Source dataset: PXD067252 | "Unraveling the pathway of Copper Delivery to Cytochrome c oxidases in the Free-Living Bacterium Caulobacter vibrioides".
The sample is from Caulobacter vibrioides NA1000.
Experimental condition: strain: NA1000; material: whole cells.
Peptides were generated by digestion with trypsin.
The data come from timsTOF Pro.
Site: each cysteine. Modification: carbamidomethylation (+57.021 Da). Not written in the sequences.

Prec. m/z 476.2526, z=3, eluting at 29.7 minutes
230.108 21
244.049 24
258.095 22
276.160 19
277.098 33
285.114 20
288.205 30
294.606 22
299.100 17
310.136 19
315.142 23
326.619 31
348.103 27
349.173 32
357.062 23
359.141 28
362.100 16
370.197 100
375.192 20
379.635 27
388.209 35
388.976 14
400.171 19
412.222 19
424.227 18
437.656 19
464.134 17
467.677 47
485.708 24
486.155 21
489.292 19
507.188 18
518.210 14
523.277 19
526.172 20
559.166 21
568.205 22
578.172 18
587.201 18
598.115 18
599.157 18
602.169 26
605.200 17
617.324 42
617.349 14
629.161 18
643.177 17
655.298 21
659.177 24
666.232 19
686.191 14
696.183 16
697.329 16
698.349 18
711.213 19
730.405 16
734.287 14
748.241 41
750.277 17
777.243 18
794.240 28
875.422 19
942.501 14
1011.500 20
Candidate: HHLPPDLEAEIR
Probability: 0.90
PTMs: none; Elemental formula: C63H99N19O19; Theoretical neutral mass: 1425.7365 Da; Precursor error: -0.3 ppm; Source protein: Phosphoenolpyruvate carboxylase (ppc, Q9A871); Residues: 176-187; Protein's organism: Caulobacter vibrioides; Neutral mass: 1425.736 Da; Residues the ladder does not order: H1-L3, P5-D6, E8-E10, I11-R12
Ions assigned:
- y2, 288.205
- b6++, 349.173
- b3-H2O, 370.197
- b3, 388.209
- y5, 617.324
- b6, 697.329
- y6, 730.405
- y8, 942.501